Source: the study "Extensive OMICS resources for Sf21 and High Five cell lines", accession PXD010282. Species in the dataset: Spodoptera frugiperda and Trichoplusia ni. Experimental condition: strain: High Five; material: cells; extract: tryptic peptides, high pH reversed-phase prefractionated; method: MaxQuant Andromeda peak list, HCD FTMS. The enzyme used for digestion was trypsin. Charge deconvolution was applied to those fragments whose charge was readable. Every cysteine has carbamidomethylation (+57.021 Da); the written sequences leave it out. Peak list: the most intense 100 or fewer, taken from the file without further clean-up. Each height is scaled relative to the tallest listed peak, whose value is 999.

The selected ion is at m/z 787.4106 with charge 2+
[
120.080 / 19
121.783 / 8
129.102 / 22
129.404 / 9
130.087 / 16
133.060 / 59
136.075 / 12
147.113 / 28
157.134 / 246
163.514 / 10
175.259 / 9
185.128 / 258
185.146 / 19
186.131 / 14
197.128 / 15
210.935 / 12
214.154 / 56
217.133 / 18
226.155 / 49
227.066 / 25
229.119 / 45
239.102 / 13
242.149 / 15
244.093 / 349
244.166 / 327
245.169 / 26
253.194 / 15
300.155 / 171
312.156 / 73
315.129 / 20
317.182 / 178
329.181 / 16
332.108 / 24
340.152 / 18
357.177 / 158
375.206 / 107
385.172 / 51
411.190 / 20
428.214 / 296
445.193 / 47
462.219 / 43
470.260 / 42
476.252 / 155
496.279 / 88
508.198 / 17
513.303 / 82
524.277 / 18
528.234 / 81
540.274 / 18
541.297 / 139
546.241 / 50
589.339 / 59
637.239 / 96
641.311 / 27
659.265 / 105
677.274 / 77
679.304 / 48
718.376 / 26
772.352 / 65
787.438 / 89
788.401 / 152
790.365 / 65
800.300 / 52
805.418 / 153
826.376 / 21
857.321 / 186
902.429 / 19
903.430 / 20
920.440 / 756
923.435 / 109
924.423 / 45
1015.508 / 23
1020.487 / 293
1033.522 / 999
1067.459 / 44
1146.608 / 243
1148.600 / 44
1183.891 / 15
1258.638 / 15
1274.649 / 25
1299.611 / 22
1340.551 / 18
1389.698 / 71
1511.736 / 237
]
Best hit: ALDQILN(deam)SEITMPK, probability 0.99
Mods: deamidation on N7; Molecular formula: C68H116N16O24S; Theoretical neutral mass: 1572.8069 Da; Mass error: -0.2 ppm; Backbone bonds with an ion: 12 of 13; Protein: Pentatricopeptide repeat-containing protein 2, mitochondrial-like (LOC113504744, A0A7E5WRQ0); Location: 339-352; Residues the ladder does not order: A1-L2
Identified fragments: y(1)-H2O 129.102, y(1)-NH3 130.087, y(1) 147.113, a(2) 157.134, b(2) 185.128, b(2) 13C 186.131, internal-QI-CO 214.154, y(2)-H2O 226.155, internal-LD 229.119, internal-QI 242.149, internal-DQ 244.093, y(2) 244.166, y(2) 13C 245.169, b(3) 300.155, internal-N(deam)SE 332.108, internal-LDQ 357.177, y(3) 375.206, b(4)-NH3 411.190, b(4) 428.214, internal-LN(deam)SE 445.193, internal-LDQI 470.260, y(4) 476.252, a(5) 513.303, b(5) 541.297, y(5) 589.339, y(6) 718.376, y(7) 805.418, y(8)-H2O 902.429, y(8)-H2O 13C 903.430, y(8) 920.440, y(9)-H2O 1015.508, y(9) 1033.522, y(10) 1146.608, y(12) 1389.698